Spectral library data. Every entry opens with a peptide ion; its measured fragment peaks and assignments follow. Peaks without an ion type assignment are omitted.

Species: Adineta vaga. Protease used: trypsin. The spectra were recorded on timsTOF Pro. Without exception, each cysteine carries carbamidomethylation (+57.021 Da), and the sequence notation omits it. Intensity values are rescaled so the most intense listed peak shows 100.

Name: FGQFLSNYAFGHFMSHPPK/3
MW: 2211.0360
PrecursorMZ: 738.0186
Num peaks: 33
244.167 7 y(2)
316.130 3 b(3)-NH3
333.156 27 b(3)
341.219 45 y(3)
436.184 5 internal SNYA
452.228 8 a(4)
480.225 13 b(4)
548.285 7 y(5)-NH3
565.311 10 y(5)
593.307 7 b(5)
628.305 7 y(11)++
663.314 11 b(6)-NH3
679.329 6 y(6)-NH3
696.351 11 y(6)
758.351 4 y(13)-NH3++
843.420 14 y(7)
858.404 4 y(15)-NH3++
980.477 9 y(8)
1037.499 31 y(9)
1184.568 31 y(10)
1255.603 13 y(11)
1418.670 15 y(12)
1532.713 19 y(13)
1601.729 7 y(14)-H2O
1619.740 100 y(14)
1630.727 4 b(14)-NH3
1732.828 79 y(15)
1879.898 92 y(16)
1989.943 33 y(17)-H2O
2007.960 14 y(17)
2047.936 7 b(18)-H2O
2047.948 17 y(18)-NH3
2064.974 39 y(18)
Assignment confidence: 99%

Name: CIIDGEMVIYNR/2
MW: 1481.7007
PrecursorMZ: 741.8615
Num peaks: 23
246.127 58 a(2)
274.122 23 b(2)
289.162 4 y(2)
359.207 4 a(3)
387.208 13 b(3)
452.227 29 y(3)
502.234 14 b(4)
559.255 9 b(5)
565.310 33 y(4)
660.302 3 a(6)
664.381 30 y(5)
688.298 14 b(6)
795.419 35 y(6)
819.339 8 b(7)
906.463 3 y(7)-H2O
907.424 8 y(7)-NH3
924.463 19 y(7)
963.459 4 y(8)-H2O
981.486 55 y(8)
1031.496 5 b(9)
1078.506 12 y(9)-H2O
1096.510 100 y(9)
1209.592 97 y(10)
Assignment confidence: 99%

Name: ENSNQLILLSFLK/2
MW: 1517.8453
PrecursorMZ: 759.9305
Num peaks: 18
226.078 6 b(2)-H2O
407.265 18 y(3)
427.160 34 b(4)-H2O
428.147 10 b(4)-NH3
461.279 5 internal LLSF
494.296 61 y(4)
555.218 18 b(5)-H2O
607.383 38 y(5)
668.302 49 b(6)-H2O
686.316 11 b(6)
720.467 100 y(6)
751.420 9 parent-NH3++
782.365 13 b(7)-NH3
799.404 12 b(7)
833.549 72 y(7)
946.631 86 y(8)
1057.662 7 y(9)-NH3
1074.688 50 y(9)
Assignment confidence: 98%

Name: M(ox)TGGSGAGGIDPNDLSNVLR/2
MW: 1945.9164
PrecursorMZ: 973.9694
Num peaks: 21
288.203 1 y(2)
501.317 2 y(4)
560.216 2 b(7)-H2O
578.227 2 b(7)
588.347 5 y(5)
617.237 1 b(8)-H2O
635.247 2 b(8)
674.255 2 b(9)-H2O
692.268 2 b(9)
701.434 4 y(6)
777.354 2 a(10)
787.342 2 b(10)-H2O
805.351 6 b(10)
816.459 2 y(7)
902.368 2 b(11)-H2O
920.381 12 b(11)
1027.555 16 y(9)
1142.579 10 y(10)
1312.692 2 y(12)
1369.705 3 y(13)
1946.926 100 parent
Assignment confidence: 99%